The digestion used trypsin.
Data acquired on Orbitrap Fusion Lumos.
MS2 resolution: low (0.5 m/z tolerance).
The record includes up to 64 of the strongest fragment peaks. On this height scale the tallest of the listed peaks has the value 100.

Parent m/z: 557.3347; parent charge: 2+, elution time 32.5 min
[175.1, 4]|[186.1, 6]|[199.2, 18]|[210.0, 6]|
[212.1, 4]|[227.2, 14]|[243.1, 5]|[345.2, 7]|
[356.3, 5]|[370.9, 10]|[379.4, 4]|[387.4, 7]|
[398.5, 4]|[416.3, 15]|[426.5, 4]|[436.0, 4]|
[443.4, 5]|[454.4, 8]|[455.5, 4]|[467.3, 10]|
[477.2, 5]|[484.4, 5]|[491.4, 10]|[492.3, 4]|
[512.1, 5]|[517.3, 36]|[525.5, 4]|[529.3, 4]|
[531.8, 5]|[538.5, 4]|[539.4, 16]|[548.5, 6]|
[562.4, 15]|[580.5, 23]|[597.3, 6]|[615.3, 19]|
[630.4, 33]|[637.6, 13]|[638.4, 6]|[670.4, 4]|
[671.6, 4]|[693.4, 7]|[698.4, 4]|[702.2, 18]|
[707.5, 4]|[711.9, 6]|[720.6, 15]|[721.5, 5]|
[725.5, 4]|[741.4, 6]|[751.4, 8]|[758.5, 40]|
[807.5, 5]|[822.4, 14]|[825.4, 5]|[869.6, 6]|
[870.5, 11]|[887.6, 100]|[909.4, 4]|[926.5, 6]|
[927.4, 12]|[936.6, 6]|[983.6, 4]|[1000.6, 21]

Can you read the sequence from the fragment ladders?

The precursor's neutral mass is 1112.655 Da, given m/z 557.3347 and charge 2+.

Starting from water plus a proton (19.018), the y series reads from the C-terminus:
y1 175.1: +156.1 = R
y3 345.2: +170.1 = a gap that fits A + V, or G + L/I (order open)
y4 416.3: +71.1 = A
y5 517.3: +101.0 = T
y6 630.4: +113.1 = L/I
y7 758.5: +128.1 = K/Q
y8 887.6: +129.1 = E
y9 1000.6: +113.0 = L/I
Remainder from the last y ion to MH+: 113.1 = L/I

Reading the b ions from the N-terminus, with a proton (1.007) as the start:
b2 227.2: +226.2 = a gap that fits E + P, or L/I + L/I (order open)
b3 356.3: +129.1 = E
b4 484.4: +128.1 = K/Q
b5 597.3: +112.9 = L/I
b6 698.4: +101.1 = T

From these steps alone: LLE(K/Q)LTA<gap 170.1>R. Any L could be I.

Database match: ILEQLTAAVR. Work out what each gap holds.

Gap 170.1 -> AV (170.106)
Peptide mass: 1112.655 Da (calculated).

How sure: near certain
Annotation:
  175.1 y1
  199.2 a2
  227.2 b2
  345.2 y3
  356.3 b3
  370.9 y7-H2O++
  416.3 y4
  467.3 b4-NH3
  484.4 b4
  517.3 y5
  548.5 precursor-H2O++
  597.3 b5
  630.4 y6
  698.4 b6
  751.4 b7-H2O
  758.5 y7
  822.4 b8-H2O
  869.6 y8-H2O
  870.5 y8-NH3
  887.6 y8
  983.6 y9-NH3
  1000.6 y9